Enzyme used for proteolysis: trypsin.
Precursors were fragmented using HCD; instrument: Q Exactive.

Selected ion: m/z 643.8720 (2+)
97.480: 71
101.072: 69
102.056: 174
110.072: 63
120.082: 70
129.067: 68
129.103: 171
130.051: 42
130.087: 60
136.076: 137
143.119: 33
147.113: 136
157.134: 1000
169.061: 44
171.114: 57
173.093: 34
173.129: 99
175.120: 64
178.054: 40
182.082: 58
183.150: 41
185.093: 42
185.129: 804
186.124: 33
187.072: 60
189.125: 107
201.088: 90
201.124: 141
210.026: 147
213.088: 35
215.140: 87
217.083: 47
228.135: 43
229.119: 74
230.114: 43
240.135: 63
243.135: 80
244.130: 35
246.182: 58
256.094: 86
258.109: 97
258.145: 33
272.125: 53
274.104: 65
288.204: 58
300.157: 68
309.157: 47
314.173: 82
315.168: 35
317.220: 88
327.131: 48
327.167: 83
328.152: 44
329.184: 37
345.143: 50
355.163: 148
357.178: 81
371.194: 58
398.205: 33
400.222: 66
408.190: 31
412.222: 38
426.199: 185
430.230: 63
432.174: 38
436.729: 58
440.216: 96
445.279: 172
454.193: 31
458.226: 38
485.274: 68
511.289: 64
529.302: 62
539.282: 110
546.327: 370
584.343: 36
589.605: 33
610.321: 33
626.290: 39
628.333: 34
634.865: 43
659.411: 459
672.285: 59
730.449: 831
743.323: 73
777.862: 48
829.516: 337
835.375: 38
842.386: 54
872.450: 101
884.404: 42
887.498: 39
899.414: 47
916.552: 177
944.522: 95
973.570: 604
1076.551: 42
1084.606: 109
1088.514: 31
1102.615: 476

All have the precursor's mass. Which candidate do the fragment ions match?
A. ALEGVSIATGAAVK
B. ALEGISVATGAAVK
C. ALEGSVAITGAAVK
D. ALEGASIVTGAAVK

It's C: ALEGSVAITGAAVK. Number of matched b and y ions: 12 for A, 11 for B, 16 for C and 11 for D.

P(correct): 99%
Fragment matches: 101.072 internal-GA-CO, 102.056 E immonium, 129.067 internal-GA, 129.103 y1-H2O, 130.087 y1-NH3, 143.119 internal-VA-CO, 147.113 y1, 157.134 a2, 169.061 internal-EG-H2O, 171.114 internal-VA, 185.129 b2, 187.072 internal-EG, 215.140 internal-IT, 230.114 internal-TGA, 240.135 internal-SVA-H2O, 243.135 internal-LE, 244.130 internal-GSV, 246.182 y2, 256.094 internal-EGS-H2O, 258.145 internal-SVA, 274.104 internal-EGS, 300.157 internal-LEG, 314.173 b3, 315.168 internal-GSVA, 317.220 y3, 371.194 b4, 430.230 a5, 440.216 b5-H2O, 445.279 y5, 458.226 b5, 529.302 y6-NH3, 539.282 b6-H2O, 546.327 y6, 610.321 b7-H2O, 628.333 b7, 634.865 prec-H2O 2+, 659.411 y7, 730.449 y8, 829.516 y9, 916.552 y10, 973.570 y11, 1084.606 y12-H2O, 1102.615 y12